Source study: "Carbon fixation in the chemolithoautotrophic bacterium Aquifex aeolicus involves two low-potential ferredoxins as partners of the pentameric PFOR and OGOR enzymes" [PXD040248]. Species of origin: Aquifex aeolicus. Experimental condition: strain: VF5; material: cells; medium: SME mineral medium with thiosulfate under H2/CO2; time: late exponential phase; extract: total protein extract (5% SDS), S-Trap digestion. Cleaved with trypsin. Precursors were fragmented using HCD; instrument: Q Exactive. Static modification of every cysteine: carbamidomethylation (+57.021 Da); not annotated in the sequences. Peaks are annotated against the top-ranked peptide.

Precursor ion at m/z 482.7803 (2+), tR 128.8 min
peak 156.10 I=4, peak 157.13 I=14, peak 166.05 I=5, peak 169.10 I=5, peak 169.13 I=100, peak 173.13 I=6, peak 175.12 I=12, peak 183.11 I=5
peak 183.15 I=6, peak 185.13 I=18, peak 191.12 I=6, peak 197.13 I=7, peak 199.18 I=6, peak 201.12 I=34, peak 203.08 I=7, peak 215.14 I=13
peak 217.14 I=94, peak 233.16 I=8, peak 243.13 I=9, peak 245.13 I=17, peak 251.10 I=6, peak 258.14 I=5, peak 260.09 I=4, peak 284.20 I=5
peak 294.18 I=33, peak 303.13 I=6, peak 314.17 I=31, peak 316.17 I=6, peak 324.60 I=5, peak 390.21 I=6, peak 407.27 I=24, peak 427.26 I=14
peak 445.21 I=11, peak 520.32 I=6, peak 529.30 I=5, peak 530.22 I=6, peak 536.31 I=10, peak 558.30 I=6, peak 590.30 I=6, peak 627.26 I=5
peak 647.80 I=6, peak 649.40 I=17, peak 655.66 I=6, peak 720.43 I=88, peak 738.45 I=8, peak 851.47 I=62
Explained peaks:
mz,ion
157.13,int. AL-CO
185.13,int. AL
203.08,int. MA
215.14,int. LE-CO
217.14,a2
243.13,int. LE
245.13,b2
294.18,y2
316.17,b3
390.21,int. ELF
407.27,y3
427.26,int. ALEL
445.21,int. MALE
536.31,y4
558.30,b5
649.40,y5
720.43,y6
851.47,y7
Match: IMALELFK - secure
Error: -0.3 ppm
Taxon: Aquifex aeolicus
Residues whose order the peaks leave open: F7-K8